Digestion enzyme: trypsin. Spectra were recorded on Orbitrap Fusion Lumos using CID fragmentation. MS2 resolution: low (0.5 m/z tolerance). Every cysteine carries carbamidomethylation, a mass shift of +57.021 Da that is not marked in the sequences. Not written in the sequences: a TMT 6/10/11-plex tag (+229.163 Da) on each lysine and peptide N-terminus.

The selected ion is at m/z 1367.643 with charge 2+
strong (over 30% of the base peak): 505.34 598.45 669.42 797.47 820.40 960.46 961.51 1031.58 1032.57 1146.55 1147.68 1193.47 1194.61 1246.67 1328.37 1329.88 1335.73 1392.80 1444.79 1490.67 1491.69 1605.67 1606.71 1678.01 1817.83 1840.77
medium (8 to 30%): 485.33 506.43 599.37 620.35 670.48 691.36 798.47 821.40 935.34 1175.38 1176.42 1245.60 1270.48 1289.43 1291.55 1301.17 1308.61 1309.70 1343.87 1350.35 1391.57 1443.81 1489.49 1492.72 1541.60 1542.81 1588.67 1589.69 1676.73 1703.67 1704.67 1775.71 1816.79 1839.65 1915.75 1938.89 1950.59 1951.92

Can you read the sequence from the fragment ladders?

Precursor m/z = 1367.643, charge = 2+, neutral mass = 2733.271 Da.

For the y series, read from the C-terminus and start from water plus a proton (19.018):
y2 505.34: +486.32 = tentatively E + K(+229.16), order unknown
y3 620.35: +115.01 = D
y4 691.36: +71.01 = A
y5 820.40: +129.04 = E
y6 935.34: +114.94 = D
y8 1193.47: +258.13 = possibly E + E
y9 1308.61: +115.14 = D
y? 1489.49: +180.88 = a gap, left open
y? 1588.67: +99.18 = V
y? 1703.67: +115.00 = D
Going from the last y ion to the whole peptide (MH+): 1030.61 = a gap, left open

b ions, from the N-terminus, starting at a proton (1.007):
b? 485.33: +484.32 = tentatively R + V, after taking off the terminal +229.16, order unknown
b? 598.45: +113.12 = L/I
b? 669.42: +70.97 = A
b? 797.47: +128.05 = Q
b? 960.46: +162.99 = Y
b? 1031.58: +71.12 = A
b? 1146.55: +114.97 = D
b? 1245.60: +99.05 = V
b? 1541.60: +296.00 = a gap, left open

That gives [484.32]LAQYADV[180.88]D[258.13]DEAD[486.32]; these steps do not settle the rest. L is written for L/I.

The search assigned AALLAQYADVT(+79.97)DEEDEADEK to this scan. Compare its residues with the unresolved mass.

Gap 484.32 -> (+229.16)-AAL (484.321)
Gap 180.88 -> T(+79.97) (181.014)
Gap 258.13 -> EE (258.085)
Gap 486.32 -> EK(+229.16) (486.300)
The peptide's calculated mass is 2733.268 Da.

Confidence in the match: high
Peak identities:
y2: 505.34
y3: 620.35
y4: 691.36
y5: 820.40
y6: 935.34
y8: 1193.47
y9: 1308.61
y10: 1489.49
y11: 1588.67
y12: 1703.67
b3: 485.33
b4: 598.45
b5: 669.42
b6: 797.47
b7: 960.46
b8: 1031.58
b9: 1146.55
b10: 1245.60
b12: 1541.60
y8-NH3: 1176.42
y9-NH3: 1291.55
y10-H3PO4: 1391.57
y11-H3PO4: 1490.67
y12-H3PO4: 1605.67
y13-H3PO4: 1676.73
y14-H3PO4: 1839.65
b12-H3PO4: 1443.81
b15-H3PO4: 1816.79
y2 iso1: 506.43
b4 iso1: 599.37
b5 iso1: 670.48
b6 iso1: 798.47
y5 iso1: 821.40
b7 iso1: 961.51
y9 iso1: 1309.70
y11-H3PO4 iso1: 1491.69
y11 iso1: 1589.69
y12 iso1: 1704.67